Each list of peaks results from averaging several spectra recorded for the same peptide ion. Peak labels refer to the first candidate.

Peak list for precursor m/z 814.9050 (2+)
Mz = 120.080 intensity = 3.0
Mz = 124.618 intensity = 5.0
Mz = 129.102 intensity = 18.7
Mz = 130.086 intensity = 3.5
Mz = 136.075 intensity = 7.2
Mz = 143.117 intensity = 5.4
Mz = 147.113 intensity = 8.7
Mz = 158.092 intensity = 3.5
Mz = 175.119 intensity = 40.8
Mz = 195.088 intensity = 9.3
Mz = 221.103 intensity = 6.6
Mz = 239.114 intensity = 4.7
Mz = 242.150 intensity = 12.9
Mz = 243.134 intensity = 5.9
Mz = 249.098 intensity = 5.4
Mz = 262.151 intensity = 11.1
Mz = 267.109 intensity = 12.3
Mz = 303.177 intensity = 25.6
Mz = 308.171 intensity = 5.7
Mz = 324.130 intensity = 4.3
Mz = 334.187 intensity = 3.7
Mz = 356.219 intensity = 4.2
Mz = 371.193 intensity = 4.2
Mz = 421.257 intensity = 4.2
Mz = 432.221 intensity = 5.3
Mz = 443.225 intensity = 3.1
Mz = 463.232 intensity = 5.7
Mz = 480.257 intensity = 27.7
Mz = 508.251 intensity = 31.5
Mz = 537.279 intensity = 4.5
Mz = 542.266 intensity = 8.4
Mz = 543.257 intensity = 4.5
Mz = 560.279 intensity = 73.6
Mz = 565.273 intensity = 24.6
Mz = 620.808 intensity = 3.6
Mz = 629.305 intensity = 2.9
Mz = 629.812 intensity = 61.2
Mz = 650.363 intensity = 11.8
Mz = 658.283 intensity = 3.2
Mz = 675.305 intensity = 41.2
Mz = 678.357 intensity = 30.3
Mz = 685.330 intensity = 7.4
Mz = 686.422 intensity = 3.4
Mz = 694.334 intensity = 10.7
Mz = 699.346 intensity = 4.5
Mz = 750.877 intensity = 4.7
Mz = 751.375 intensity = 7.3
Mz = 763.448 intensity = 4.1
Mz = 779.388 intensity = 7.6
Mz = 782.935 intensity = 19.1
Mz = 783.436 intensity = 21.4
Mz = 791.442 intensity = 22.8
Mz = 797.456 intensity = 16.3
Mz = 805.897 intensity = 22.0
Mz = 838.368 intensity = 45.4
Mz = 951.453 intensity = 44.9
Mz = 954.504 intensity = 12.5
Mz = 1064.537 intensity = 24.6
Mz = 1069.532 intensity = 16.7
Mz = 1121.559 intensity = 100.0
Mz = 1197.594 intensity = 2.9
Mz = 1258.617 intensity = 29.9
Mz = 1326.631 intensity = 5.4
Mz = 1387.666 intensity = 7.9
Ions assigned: y1 +R at 175.119, y2 +Q at 303.177, y3 +E at 432.221, y4 +Q at 560.279, y5 +N(deam) at 675.305, y6 +Y at 838.368, y7 +L at 951.453, y8 +L at 1064.537, y9 +G at 1121.559, y10 +H at 1258.617, y10++ at 629.812, y11 +E at 1387.666, y11++ at 694.334, y12++ +I at 750.877, y13++ +G at 779.388, b3 +AGI at 242.150, b4 +E at 371.193, b5 +H at 508.251, b6 +G at 565.273, b7 +L at 678.357, b8 +L at 791.442, b9 +Y at 954.504, b10 +N(deam) at 1069.532, b11 +Q at 1197.594, b12 +E at 1326.631, y1-NH3 at 158.092, y4-H2O at 542.266, y4-NH3 at 543.257, y5-NH3 at 658.283, y10-H2O++ at 620.808, y11-H2O++ at 685.330, a5 at 480.257, a6 at 537.279, a7 at 650.363, a8 at 763.448, parent-H2O++ at 805.897, internal HG at 195.088, internal EH-CO at 239.114, internal IE at 243.134, internal EH-H2O at 249.098, internal EH at 267.109, internal HGL at 308.171, internal EHG at 324.130, internal HGLL at 421.257, immonium Y at 136.075, y12++ M+1 at 751.375
Candidate peptides:
1. AGIEHGLLYN(deam)QEQR (99%)
Modified residues: deamidation on N10
Chemical formula: C70H109N21O24
Monoisotopic mass: 1627.7954 Da
Protein: Histidine--tRNA ligase (hisS, P60906)
Position in protein: 91-104
Species: Escherichia coli

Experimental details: The sample analysed here came from Escherichia coli. Frag. method: HCD.